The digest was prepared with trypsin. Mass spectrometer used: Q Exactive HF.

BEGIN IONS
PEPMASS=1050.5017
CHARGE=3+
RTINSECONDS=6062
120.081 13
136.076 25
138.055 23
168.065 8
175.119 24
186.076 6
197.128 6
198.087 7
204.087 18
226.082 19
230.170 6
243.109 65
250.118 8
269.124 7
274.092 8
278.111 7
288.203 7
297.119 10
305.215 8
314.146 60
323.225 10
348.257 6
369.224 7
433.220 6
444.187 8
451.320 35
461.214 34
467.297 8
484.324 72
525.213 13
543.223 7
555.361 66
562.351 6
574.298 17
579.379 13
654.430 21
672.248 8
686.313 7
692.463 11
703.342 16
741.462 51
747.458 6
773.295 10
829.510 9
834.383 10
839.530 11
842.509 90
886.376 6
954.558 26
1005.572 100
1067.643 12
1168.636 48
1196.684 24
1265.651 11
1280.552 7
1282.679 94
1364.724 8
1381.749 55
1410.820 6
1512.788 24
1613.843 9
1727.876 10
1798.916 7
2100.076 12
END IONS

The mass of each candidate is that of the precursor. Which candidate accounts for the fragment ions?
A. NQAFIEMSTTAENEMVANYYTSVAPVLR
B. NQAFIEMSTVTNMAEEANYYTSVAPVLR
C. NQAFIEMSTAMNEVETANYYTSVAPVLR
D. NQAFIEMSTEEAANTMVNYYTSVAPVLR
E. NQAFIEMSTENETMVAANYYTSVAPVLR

Choice D, NQAFIEMSTEEAANTMVNYYTSVAPVLR. How many b and y ions does each candidate match? 16 for A, 16 for B, 16 for C, 22 for D and 16 for E.

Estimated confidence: high, 99%
Fragment annotation: 1005.57: y9, 1282.68: y11, 842.51: y8, 484.32: y4, 555.36: y5, 243.11: b2, 314.15: b3, 1381.75: y12, 741.46: y7, 1168.64: y10, 461.21: b4, 136.08: immonium Y, 175.12: y1, 1512.79: y13, 654.43: y6, 226.08: b2-17, 574.30: b5, 703.34: b6, 120.08: immonium F, 1265.65: y11-17, 834.38: b7, 1727.88: y15, 297.12: b3-17, 1613.84: y14, 444.19: b4-17, 250.12: internal NY-28, 1364.72: y12-17, 467.30: y4-17, 1280.55: b11, 288.20: y2, 686.31: b6-17, 1798.92: y16, 278.11: internal NY, 433.22: a4, 197.13: internal PV